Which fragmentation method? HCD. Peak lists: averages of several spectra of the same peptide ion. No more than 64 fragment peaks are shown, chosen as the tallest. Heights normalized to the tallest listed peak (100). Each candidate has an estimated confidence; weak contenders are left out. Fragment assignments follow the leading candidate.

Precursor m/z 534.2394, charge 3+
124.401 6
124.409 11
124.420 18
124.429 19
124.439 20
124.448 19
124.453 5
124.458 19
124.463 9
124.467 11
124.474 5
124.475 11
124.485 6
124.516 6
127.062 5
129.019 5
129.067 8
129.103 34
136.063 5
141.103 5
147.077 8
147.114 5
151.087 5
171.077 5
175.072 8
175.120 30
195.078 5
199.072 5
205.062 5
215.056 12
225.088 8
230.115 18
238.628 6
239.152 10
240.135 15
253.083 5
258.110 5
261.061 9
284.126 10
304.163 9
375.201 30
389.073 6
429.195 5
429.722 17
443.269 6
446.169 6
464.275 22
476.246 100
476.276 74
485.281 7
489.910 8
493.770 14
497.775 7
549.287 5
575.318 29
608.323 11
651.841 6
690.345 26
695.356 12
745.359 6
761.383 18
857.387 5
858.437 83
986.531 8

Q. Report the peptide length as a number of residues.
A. 14 residues.

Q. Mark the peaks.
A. y1 +R = 175.120 | y2 +E = 304.163 | y3 +A = 375.201 | y4 +T = 476.246 | y4++ = 238.628 | y5 +V = 575.318 | y6 +D = 690.345 | y7 +A = 761.383 | y8 +P = 858.437 | y8++ = 429.722 | y9 +K = 986.531 | y9++ = 493.770 | y11++ +TQ = 608.323 | y12++ +S = 651.841 | y4-NH3++ = 230.115 | y10-NH3++ = 549.287 | internal PAD = 284.126

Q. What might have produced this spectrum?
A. MS(ph)STQKPADVTAER (85%) or MSS(ph)TQKPADVTAER (15%)